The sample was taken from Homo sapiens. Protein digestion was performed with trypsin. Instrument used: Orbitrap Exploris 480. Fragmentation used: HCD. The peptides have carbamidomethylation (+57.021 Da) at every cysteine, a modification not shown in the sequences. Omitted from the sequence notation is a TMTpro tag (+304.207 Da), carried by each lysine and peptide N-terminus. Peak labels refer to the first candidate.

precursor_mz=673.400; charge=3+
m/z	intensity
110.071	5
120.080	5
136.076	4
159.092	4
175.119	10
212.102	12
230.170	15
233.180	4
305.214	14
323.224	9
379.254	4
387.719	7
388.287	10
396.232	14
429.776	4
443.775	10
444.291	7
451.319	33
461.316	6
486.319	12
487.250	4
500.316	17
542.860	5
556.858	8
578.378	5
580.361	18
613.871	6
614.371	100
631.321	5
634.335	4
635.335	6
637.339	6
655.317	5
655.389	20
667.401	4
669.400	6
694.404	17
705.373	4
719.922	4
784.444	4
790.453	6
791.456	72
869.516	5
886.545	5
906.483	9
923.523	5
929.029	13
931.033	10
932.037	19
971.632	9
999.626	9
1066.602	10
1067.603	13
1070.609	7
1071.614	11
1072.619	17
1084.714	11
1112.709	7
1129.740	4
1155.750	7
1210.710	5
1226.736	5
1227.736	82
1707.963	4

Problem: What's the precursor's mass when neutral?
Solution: Applying (m/z − 1.00728) × 3 yields 2017.178 Da.

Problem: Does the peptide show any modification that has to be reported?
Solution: Negative.

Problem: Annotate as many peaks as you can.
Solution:
212.102: internal-PN
305.214: whole tag
387.719: y4-NH3++
396.232: y4++
443.775: b5++
451.319: y1
461.316: b1
500.316: b6++
556.858: b7++
580.361: y2
614.371: b8++
667.401: prec-H2O+++
669.400: b3-NH3
694.404: y3
719.922: b10++
784.444: b11++
791.456: y4
869.516: b5-NH3
886.545: b5
906.483: y5
971.632: a6
999.626: b6
1084.714: a7
1112.709: b7
1210.710: b8-NH3
1227.736: b8

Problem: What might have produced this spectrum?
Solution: RPQVTLLDPNEK (99%)

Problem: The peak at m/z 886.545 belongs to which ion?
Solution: Peak m/z 886.545 -> b5: the first 5 residues (RPQVT), charge 1+.

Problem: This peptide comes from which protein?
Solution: NADH-cytochrome b5 reductase 1 (CYB5R1, Q9UHQ9), residues 35 to 46.

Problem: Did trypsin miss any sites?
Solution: No missed sites.

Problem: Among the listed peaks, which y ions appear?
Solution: y1, y2, y3, y4 and y5.